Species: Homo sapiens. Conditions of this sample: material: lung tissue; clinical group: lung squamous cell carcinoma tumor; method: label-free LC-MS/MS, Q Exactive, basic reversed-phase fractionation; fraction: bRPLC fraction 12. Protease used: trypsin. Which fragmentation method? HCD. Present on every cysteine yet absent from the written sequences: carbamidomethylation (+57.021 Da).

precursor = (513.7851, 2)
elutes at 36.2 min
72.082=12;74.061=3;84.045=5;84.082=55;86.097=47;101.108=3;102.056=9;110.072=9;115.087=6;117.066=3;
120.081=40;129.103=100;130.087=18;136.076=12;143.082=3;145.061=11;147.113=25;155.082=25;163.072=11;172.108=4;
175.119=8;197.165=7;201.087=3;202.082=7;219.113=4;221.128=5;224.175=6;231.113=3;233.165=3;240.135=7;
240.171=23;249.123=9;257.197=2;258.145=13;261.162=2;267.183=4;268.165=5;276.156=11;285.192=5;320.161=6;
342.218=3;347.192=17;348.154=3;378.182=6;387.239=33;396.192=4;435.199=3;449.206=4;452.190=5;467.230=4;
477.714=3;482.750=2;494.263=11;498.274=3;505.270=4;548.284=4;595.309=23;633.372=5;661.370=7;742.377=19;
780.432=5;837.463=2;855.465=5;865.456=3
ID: [Carbamyl]-KIFTFAEK (prob. 0.99)
Modified residues: carbamylation on the N-terminus
Explained intensity: 64%
Organism: Homo sapiens
Neutral mass: 1025.556 Da
Order not fixed by the main ion series: none
Identified fragments: T immonium (74.061), E-H2O immonium (84.045), K-NH3 immonium (84.082), L/I immonium (86.097), K immonium (101.108), E immonium (102.056), F immonium (120.081), y1-H2O (129.103), y1-NH3 (130.087), y1 (147.113), b1 (172.108), a2 (257.197), y2-H2O (258.145), b2-H2O (267.183), b2-NH3 (268.165), y2 (276.156), b2 (285.192), int(TFA) (320.161), y3 (347.192), int(FAE) (348.154), int(FTF-H2O) (378.182), int(FTF) (396.192), int(TFAE) (449.206), int(FTFA) (467.230), y4 (494.263), p-NH3^2 (505.270), y5 (595.309), y6 (742.377), y7 (855.465)